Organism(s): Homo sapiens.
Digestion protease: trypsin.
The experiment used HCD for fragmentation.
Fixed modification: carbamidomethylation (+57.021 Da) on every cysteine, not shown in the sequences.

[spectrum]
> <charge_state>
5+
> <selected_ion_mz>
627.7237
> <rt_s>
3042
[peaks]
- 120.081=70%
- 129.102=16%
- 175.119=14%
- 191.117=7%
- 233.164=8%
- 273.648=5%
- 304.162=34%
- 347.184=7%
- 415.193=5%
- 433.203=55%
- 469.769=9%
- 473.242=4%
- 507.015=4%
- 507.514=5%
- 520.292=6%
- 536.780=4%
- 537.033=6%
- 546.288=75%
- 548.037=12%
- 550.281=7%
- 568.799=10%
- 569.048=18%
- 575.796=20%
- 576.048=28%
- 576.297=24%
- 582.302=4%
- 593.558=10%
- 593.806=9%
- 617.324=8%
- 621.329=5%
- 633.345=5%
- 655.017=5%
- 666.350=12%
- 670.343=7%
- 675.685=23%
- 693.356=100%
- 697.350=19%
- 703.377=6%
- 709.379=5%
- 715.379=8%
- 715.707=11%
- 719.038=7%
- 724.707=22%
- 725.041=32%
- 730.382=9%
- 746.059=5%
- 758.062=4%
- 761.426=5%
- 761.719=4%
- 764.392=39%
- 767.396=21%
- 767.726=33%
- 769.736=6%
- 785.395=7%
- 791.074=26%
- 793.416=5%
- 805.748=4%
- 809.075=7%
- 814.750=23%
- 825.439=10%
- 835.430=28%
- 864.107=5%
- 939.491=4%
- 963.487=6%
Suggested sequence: RM(+15.99)FVFKITTTKQQDHFFQAAFLEER
Est. probability: 99%
PTMs: oxidation on M2 | Elemental formula: C144H216N38O39S | Theoretical neutral mass: 3133.5808 Da | Mass error: +0.4 ppm | Matched intensity: 68% | Backbone bonds with an ion: 15 of 24 | Protein's organism: Homo sapiens | Precursor neutral mass: 3133.582 Da | Residues the ladder does not order: R1-V4, T9-H15
Peak annotations:
- y_5, 693.356
- y_4, 546.288
- immonium F, 120.081
- y_3, 433.203
- y_6, 764.392
- y_2, 304.162
- b_18+++ isotope, 767.726
- b_17+++ isotope, 725.041
- y_7, 835.430
- b_19+++, 791.074
- b_20+++, 814.750
- b_16+++, 675.685
- b_17+++, 724.707
- b_18+++, 767.396
- b_5, 697.350
- y_1, 175.119
- b_6, 825.439
- b_7++, 469.769
- y_5++, 347.184
- b_4, 550.281
- y_8, 963.487
- b_8++, 520.292
- y_3-H2O, 415.193
- y_4++, 273.648
- b_15++, 939.491
- y_8-H2O++, 473.242